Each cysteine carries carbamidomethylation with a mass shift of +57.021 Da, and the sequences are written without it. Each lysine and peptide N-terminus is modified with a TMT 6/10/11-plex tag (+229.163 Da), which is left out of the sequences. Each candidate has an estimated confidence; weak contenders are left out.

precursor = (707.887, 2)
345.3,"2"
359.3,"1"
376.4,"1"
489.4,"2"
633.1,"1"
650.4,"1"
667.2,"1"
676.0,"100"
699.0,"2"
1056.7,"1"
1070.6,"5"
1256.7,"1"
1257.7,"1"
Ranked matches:
#1 EYQM[Oxidation]ELK - strong
Mods: oxidation on M4 | Elemental formula: C57[13C]8H105N11[15N]2O19S | Share of listed intensity explained: 5% | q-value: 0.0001 | Protein match: DNA repair protein RAD50 (RAD50, Q92878) | Order not fixed by the main ion series: E1-Q3, M4-E5
Peak identities: y1 376.4, y2 489.4, b3 650.4, parent-H2O++ 699.0

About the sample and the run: The sample under study is from Homo sapiens. Experimental condition: run type: fraction series; strain: Jurkat; material: cells; health: T-cell acute lymphoblastic leukemia cell line; time: 4 hours; tmt channels: vehicle (DMSO) x3, ALV1 1 µM, ALV2 1 µM; fraction: 21. Digestion: trypsin. How were the spectra acquired? On Orbitrap Fusion Lumos, using CID. MS2 resolution: low (0.5 m/z tolerance).